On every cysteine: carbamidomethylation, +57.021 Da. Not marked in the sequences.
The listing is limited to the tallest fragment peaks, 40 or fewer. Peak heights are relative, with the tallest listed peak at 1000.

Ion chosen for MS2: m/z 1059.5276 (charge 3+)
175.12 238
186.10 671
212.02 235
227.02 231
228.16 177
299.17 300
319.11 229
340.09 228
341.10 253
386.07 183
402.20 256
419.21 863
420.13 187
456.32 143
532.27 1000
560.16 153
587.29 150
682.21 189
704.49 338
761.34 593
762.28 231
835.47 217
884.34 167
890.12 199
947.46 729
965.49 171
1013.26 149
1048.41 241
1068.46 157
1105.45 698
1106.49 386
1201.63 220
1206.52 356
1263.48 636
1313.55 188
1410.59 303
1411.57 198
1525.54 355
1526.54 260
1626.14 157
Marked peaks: -
Proposed peptide: no peptide assigned

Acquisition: The enzyme used for digestion was trypsin. MS2 fragmentation method: HCD. The fragment scans are low resolution (about ±0.5 m/z).